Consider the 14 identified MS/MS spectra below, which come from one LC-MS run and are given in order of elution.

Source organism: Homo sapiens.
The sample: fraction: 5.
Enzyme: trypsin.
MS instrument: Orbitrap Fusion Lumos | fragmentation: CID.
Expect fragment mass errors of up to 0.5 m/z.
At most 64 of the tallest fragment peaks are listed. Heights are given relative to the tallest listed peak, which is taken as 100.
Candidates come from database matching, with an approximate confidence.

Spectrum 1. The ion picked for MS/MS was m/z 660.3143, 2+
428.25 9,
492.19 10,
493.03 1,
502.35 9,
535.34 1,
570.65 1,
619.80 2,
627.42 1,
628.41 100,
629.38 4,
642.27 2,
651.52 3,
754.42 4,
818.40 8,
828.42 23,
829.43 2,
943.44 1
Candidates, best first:
- (tmt)-M(ox)DPNDQAQR (good)
Fragment annotation: b2+ = 492.19 | b2+ M+1 = 493.03 | y4+ = 502.35 | prec-H2O++ = 651.52 | b5+ = 818.40 | y7+ = 828.42 | y7+ M+1 = 829.43

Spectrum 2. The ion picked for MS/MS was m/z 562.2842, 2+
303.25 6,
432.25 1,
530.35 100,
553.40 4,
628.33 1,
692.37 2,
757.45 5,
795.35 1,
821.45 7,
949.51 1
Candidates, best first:
- (tmt)-VSM(ox)EEQR (good)
Fragment annotation: y2+ = 303.25 | y3+ = 432.25 | prec-H2O++ = 553.40 | b4+ = 692.37 | y6+ = 795.35 | b5+ = 821.45 | b6+ = 949.51

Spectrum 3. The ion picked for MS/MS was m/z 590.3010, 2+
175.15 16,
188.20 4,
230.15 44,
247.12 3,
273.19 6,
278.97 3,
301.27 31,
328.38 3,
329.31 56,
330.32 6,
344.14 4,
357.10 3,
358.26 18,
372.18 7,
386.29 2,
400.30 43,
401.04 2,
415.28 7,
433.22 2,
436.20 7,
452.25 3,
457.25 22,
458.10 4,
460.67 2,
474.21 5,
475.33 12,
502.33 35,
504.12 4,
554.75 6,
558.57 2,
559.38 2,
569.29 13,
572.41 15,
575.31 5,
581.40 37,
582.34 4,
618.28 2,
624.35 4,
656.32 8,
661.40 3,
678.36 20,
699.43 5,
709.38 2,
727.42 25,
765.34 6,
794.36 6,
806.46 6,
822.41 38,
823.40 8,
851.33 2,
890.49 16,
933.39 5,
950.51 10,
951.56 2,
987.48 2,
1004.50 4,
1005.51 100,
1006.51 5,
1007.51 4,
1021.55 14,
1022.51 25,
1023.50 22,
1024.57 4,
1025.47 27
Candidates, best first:
- (tmt)-QGSPGAYDR (firm)
Fragment annotation: y1+ = 175.15 | y2-NH3+ = 273.19 | b1+ = 358.26 | b2+ = 415.28 | y3-NH3+ = 436.20 | b3+ = 502.33 | b5+ = 656.32 | y6-NH3+ = 661.40 | y6+ = 678.36 | a6+ = 699.43 | b6-H2O+ = 709.38 | b6+ = 727.42 | y7+ = 765.34 | y8+ = 822.41 | y8+ M+1 = 823.40 | b7+ = 890.49 | b8-H2O+ = 987.48 | b8+ = 1005.51 | b8+ M+1 = 1006.51

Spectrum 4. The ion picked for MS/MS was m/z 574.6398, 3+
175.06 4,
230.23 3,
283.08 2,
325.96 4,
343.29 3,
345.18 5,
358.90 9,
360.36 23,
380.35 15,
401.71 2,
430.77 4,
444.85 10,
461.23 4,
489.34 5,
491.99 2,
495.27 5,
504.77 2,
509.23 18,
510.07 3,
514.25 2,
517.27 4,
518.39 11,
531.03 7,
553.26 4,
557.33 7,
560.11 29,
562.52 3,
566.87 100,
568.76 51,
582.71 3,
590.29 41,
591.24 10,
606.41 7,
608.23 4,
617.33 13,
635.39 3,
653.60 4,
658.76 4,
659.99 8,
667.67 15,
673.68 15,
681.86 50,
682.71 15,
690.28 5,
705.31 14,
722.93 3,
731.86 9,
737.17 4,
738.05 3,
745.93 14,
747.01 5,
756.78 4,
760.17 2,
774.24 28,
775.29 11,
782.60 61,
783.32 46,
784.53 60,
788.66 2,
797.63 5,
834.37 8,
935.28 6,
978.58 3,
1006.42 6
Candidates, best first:
- (tmt)-EK(tmt)ATEDTEQGR (firm)
Fragment annotation: y1+ = 175.06 | b2++ = 358.90 | y3+ = 360.36 | b4++ = 444.85 | y4+ = 489.34 | b5++ = 509.23 | b6++ = 566.87 | prec-H2O+++ = 568.76 | y5+ = 590.29 | y5+ M+1 = 591.24 | b7++ = 617.33 | b8++ = 681.86 | y6+ = 705.31 | b9++ = 745.93 | b10++ = 774.24 | y7+ = 834.37 | y9+ = 1006.42

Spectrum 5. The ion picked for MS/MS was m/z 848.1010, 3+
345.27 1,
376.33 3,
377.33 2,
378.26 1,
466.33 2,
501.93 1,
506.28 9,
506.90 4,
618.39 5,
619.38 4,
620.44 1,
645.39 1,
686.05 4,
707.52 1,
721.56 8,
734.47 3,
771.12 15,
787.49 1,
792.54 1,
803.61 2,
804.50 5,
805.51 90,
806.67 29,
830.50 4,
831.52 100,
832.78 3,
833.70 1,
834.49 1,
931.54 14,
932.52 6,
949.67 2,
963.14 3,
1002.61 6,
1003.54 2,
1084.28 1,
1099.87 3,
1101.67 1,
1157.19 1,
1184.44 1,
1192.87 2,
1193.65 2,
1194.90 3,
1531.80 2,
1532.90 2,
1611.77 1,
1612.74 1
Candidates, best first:
- (tmt)-DSGRPPGDSSGQAVAPSEGANK(tmt) (good)
Fragment annotation: b1+ = 345.27 | y1+ = 376.33 | b8++ = 506.28 | y4+ = 618.39 | b4+ = 645.39 | b12++ = 686.05 | b13++ = 721.56 | b14++ = 771.12 | y6+ = 834.49 | y7+ = 931.54 | y7+ M+1 = 932.52 | y18++ = 949.67 | b18++ = 963.14 | y8+ = 1002.61 | y8+ M+1 = 1003.54 | y21++ = 1099.87 | y9+ = 1101.67 | y14+ = 1531.80 | y14+ M+1 = 1532.90

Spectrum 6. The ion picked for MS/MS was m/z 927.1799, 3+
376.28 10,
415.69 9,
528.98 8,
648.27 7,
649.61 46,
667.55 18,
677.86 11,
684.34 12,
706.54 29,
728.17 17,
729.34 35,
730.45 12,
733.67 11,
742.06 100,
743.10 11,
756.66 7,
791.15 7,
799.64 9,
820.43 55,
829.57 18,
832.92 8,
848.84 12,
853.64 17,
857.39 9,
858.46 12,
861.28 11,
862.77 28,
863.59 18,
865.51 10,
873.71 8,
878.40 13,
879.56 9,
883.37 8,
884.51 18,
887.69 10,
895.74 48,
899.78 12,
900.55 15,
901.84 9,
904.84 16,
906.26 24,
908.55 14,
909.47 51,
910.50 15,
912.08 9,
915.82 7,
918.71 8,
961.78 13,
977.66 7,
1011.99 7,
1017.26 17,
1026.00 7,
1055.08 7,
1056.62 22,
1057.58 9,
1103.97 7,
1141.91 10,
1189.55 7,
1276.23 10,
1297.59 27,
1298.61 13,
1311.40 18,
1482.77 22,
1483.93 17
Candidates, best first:
- (tmt)-NQK(tmt)PSQVNGAPGSPTEPAGQK(tmt) (good)
Fragment annotation: y1+ = 376.28 | y8++ = 528.98 | y11++ = 649.61 | b8++ = 677.86 | b9++ = 706.54 | y5+ = 729.34 | y5+ M+1 = 730.45 | b10++ = 742.06 | y15++ = 820.43 | b3+ = 829.57 | b13-H2O++ = 853.64 | y6+ = 858.46 | b13++ = 862.77 | b4-H2O+ = 908.55 | b4-NH3+ = 909.47 | b4-NH3+ M+1 = 910.50 | b15++ = 961.78 | b16++ = 1026.00 | y8+ = 1056.62 | y8+ M+1 = 1057.58 | y11+ = 1297.59 | y11+ M+1 = 1298.61 | b10+ = 1482.77 | b10+ M+1 = 1483.93

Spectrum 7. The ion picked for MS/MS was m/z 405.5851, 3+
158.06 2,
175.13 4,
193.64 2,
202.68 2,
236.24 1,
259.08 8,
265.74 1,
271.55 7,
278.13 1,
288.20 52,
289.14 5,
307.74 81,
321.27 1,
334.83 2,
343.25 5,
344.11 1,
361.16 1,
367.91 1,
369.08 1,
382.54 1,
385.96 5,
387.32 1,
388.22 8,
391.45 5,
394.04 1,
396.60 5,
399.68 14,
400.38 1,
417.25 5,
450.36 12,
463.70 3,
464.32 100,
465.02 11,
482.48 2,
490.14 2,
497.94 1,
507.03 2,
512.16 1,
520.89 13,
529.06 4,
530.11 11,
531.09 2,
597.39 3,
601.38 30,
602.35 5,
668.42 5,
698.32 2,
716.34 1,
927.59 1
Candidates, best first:
- (tmt)-RLDALELR (firm)
Fragment annotation: y1-NH3+ = 158.06 | y1+ = 175.13 | b1++ = 193.64 | y2+ = 288.20 | b3++ = 307.74 | b4++ = 343.25 | y3+ = 417.25 | b6++ = 464.32 | b7++ = 520.89 | b3-NH3+ = 597.39 | y5+ = 601.38 | y5+ M+1 = 602.35 | b4-NH3+ = 668.42 | b6+ = 927.59

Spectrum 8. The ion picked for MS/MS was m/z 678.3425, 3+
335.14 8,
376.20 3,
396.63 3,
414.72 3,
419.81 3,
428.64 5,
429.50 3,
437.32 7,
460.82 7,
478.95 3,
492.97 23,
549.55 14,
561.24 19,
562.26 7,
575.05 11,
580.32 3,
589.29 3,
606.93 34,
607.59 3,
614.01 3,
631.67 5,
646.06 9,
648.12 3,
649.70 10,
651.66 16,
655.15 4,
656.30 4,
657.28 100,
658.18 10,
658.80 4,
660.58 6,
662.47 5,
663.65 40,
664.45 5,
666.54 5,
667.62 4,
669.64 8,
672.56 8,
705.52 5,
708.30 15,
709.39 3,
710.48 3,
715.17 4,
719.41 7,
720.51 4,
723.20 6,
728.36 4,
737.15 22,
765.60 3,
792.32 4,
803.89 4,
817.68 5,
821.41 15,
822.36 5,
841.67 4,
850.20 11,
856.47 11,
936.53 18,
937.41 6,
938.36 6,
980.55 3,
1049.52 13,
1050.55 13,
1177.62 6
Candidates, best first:
- (tmt)-M(ox)QLTHQLDLFPEC(cam)R (firm)
Fragment annotation: y2+ = 335.14 | b6++ = 492.97 | b7++ = 549.55 | y4+ = 561.24 | y4+ M+1 = 562.26 | y9++ = 589.29 | b8++ = 606.93 | b9++ = 663.65 | y5+ = 708.30 | y5+ M+1 = 709.39 | b4+ = 719.41 | b4+ M+1 = 720.51 | b10++ = 737.15 | y6+ = 821.41 | y6+ M+1 = 822.36 | b12++ = 850.20 | b5+ = 856.47 | y7+ = 936.53 | y7+ M+1 = 937.41 | y8+ = 1049.52 | y9+ = 1177.62

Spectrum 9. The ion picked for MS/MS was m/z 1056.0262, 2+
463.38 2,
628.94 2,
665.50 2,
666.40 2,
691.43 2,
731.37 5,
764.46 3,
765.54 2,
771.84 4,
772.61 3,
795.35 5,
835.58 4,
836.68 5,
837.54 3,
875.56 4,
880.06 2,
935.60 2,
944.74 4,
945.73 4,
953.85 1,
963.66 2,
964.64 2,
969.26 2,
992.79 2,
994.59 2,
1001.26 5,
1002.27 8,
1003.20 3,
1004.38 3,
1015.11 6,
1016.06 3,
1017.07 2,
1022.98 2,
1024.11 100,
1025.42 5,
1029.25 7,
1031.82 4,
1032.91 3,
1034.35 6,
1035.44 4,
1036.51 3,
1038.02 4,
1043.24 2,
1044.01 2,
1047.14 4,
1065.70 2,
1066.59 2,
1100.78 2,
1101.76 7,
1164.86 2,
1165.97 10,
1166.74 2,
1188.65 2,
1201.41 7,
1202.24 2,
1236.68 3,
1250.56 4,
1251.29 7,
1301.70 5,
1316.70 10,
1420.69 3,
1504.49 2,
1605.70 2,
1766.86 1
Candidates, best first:
- (tmt)-DTM(ox)SDQALEALSASLGTR (good)
Fragment annotation: y7+ = 691.43 | b5+ = 795.35 | y9+ = 875.56 | b7+ = 994.59 | prec-H2O++ = 1047.14 | b9+ = 1236.68 | y13+ = 1316.70 | b11+ = 1420.69

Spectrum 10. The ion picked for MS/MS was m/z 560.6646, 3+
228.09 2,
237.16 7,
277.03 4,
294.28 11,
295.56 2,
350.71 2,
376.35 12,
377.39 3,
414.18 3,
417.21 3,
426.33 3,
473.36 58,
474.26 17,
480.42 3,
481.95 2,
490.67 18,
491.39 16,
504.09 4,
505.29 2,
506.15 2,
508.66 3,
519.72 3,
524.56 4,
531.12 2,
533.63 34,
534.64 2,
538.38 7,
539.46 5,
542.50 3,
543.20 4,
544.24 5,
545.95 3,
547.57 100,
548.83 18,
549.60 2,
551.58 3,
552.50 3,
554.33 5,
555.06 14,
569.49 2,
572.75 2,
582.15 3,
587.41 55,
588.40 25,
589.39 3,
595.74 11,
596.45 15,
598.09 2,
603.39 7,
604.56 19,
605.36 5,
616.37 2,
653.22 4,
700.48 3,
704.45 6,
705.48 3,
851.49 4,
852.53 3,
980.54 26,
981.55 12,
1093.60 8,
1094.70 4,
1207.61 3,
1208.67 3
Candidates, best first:
- (tmt)-LFLTM(ox)EINPK(tmt) (firm)
Fragment annotation: y2++ = 237.16 | y3++ = 294.28 | y4++ = 350.71 | y1+ = 376.35 | y1+ M+1 = 377.39 | b5++ = 426.33 | y2+ = 473.36 | y2+ M+1 = 474.26 | b6++ = 490.67 | b7++ = 547.57 | prec-H2O+++ = 555.06 | y3+ = 587.41 | y3+ M+1 = 588.40 | y8++ or b8-H2O++ = 595.74 | b3+ = 603.39 | b8++ = 604.56 | y4+ = 700.48 | b4+ = 704.45 | b4+ M+1 = 705.48 | b5+ = 851.49 | b6+ = 980.54 | b6+ M+1 = 981.55 | b7+ = 1093.60 | b7+ M+1 = 1094.70 | b8+ = 1207.61

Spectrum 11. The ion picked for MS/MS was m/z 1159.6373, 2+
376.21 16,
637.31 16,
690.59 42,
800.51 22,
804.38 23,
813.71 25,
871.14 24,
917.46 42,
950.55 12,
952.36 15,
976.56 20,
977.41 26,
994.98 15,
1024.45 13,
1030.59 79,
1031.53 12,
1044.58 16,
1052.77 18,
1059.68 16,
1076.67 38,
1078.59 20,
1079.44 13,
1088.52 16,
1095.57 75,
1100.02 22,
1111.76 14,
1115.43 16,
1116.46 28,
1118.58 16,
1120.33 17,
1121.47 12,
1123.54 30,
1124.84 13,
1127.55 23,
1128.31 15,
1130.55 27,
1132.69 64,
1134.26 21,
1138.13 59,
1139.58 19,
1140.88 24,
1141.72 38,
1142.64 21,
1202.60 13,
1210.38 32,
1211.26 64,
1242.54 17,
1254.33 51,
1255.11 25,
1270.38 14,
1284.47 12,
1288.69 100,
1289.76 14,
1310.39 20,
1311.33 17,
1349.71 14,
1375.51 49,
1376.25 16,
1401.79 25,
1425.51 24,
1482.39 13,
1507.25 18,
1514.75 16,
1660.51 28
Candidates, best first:
- (tmt)-ETESQLLPDVGAIVTC(cam)K(tmt) (firm)
Fragment annotation: y1+ = 376.21 | y3+ = 637.31 | b5+ = 804.38 | b6+ = 917.46 | y7+ = 977.41 | b7+ = 1030.59 | b7+ M+1 = 1031.53 | y8+ = 1076.67 | b8+ = 1127.55 | b9+ = 1242.54 | y10+ = 1288.69 | y10+ M+1 = 1289.76 | y11+ = 1401.79 | y12+ = 1514.75

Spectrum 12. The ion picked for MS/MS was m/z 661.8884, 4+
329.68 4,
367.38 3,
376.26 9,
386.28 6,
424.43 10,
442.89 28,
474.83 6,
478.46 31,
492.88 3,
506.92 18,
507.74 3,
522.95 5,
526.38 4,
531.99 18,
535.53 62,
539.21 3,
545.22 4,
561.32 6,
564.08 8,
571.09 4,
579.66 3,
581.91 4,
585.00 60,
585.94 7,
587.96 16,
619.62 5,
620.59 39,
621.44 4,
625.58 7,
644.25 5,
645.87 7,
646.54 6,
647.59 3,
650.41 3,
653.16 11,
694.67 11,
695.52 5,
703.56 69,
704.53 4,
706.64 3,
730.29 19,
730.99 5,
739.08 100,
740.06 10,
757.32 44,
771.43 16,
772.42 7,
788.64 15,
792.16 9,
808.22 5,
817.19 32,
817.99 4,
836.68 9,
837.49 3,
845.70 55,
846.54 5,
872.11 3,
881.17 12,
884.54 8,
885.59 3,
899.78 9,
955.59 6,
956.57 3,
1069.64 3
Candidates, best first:
- (tmt)-MSLPLLAGGVADDINTNK(tmt)K(tmt) (firm)
Fragment annotation: y1+ = 376.26 | y3++ = 424.43 | b6++ = 442.89 | b7++ = 478.46 | b8++ = 506.92 | y5++ = 531.99 | b9++ = 535.53 | b3+ = 561.32 | y12+++ = 564.08 | b10++ = 585.00 | y13+++ = 587.96 | b11++ = 620.59 | y8++ = 703.56 | y9++ = 739.08 | b5+ = 771.43 | b5+ M+1 = 772.42 | y10++ = 788.64 | b14++ = 792.16 | y11++ = 817.19 | y12-H2O++ = 836.68 | y12++ = 845.70 | y13++ = 881.17 | b6+ = 884.54 | b6+ M+1 = 885.59 | b16++ = 899.78 | b7+ = 955.59 | b9+ = 1069.64

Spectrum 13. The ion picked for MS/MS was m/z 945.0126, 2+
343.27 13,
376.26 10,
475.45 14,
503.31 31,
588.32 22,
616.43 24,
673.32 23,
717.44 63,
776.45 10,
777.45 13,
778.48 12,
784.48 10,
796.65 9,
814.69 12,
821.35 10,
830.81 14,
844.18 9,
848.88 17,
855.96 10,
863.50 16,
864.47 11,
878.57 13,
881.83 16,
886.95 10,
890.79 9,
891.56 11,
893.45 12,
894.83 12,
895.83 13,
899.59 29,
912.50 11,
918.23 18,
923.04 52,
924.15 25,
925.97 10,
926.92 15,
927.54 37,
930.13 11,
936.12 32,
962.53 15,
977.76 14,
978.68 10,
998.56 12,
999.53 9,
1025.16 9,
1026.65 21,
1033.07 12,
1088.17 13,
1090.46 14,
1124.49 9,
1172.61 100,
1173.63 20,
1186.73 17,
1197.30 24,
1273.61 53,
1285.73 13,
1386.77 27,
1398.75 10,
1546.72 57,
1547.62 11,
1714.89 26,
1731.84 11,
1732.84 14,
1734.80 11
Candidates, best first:
- (tmt)-LC(cam)ITPLVC(cam)VLNSDR (firm)
Fragment annotation: b1+ = 343.27 | a2+ = 475.45 | b2+ = 503.31 | a3+ = 588.32 | b3+ = 616.43 | b4+ = 717.44 | y7+ = 863.50 | y7+ M+1 = 864.47 | a6+ = 899.59 | b6+ = 927.54 | prec-H2O++ = 936.12 | y8+ = 962.53 | b7+ = 1026.65 | y10+ = 1172.61 | y10+ M+1 = 1173.63 | b8+ = 1186.73 | y11+ = 1273.61 | b9+ = 1285.73 | y12+ = 1386.77 | b10+ = 1398.75 | y13+ = 1546.72 | y13+ M+1 = 1547.62 | b13+ = 1714.89

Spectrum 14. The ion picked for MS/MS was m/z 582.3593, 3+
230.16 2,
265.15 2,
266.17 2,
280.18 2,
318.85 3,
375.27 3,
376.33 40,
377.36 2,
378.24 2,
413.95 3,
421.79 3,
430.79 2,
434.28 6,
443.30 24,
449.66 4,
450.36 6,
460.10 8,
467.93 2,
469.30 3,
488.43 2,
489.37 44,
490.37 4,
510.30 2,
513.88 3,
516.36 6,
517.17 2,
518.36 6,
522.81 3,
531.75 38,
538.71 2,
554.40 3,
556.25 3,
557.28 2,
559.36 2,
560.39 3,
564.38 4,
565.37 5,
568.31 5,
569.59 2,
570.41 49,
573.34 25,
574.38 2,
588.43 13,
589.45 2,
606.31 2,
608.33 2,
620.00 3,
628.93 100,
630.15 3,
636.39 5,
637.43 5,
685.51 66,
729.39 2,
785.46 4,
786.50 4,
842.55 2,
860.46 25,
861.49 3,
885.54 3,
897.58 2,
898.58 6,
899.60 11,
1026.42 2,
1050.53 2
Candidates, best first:
- (tmt)-ALDMSLPSLVLK(tmt) (good)
Fragment annotation: y1+ = 376.33 | y1+ M+1 = 377.36 | b6++ = 430.79 | y6++ = 443.30 | y2+ = 489.37 | y2+ M+1 = 490.37 | b8++ = 522.81 | y3-H2O+ or b9-H2O++ = 570.41 | y3+ = 588.43 | y3+ M+1 = 589.45 | b10++ = 628.93 | b11++ = 685.51 | b6+ = 860.46 | b6+ M+1 = 861.49 | y6+ = 885.54